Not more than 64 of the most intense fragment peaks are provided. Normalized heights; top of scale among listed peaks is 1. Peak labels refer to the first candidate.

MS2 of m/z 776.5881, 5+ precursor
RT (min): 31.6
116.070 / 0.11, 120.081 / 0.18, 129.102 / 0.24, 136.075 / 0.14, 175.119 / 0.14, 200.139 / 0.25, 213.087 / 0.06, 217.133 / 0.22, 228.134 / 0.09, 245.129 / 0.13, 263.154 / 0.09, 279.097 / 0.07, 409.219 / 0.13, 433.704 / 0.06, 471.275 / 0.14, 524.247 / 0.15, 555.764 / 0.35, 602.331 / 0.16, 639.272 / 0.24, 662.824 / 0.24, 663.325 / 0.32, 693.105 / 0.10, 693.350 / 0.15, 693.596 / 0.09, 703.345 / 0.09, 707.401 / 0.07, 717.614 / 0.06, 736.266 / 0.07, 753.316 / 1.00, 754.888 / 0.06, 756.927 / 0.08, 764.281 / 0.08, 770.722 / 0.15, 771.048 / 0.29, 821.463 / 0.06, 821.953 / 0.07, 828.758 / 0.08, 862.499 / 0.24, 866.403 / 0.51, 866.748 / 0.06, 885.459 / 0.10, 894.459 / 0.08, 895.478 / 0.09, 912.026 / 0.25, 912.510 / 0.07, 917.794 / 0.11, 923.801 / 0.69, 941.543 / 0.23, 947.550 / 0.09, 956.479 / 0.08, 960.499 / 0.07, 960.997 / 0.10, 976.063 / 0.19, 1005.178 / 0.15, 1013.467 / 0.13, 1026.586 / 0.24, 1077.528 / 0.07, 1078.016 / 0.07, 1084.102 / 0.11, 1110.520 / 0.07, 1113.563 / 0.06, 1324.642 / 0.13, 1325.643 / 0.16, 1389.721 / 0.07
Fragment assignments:
  175.119 y1
  409.219 y3
  524.247 y4
  639.272 y5
  753.316 y6
  866.403 y7
  433.704 y7^2+
  1013.467 y8
  1110.520 y9
  555.764 y9^2+
  703.345 b7
  602.331 b11^2+
  707.401 b13^2+
  756.927 b14^2+
  821.463 b15^2+
  828.758 b22^3+
  885.459 b24^3+
  923.801 b25^3+
  1005.178 b27^3+
  200.139 internal-IN-CO
  213.087 internal-DP
  217.133 internal-PF-CO
  228.134 internal-IN
  245.129 internal-PF
  279.097 internal-DY
  120.081 imm F
  136.075 imm Y
Assignment: MGVKEGTPFKKPIVEFSYKDDSLGDPFINDDYAR - 90%
Mods: none
Monoisotopic mass: 3877.8873 Da
Mass error: +4.3 ppm
Protein: Phosphoribosylaminoimidazole-succinocarboxamide synthase (purC, B2UP00)
Observed mass: 3877.904 Da

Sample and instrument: Sample source (organism): Akkermansia muciniphila ATCC BAA-835. Experimental condition: strain: MucT (ATCC BAA-835); material: cells; medium: basal medium; treatment: vehicle control; time: 21 h. The digest was prepared with trypsin. MS/MS on Orbitrap Exploris 480, fragmentation by HCD.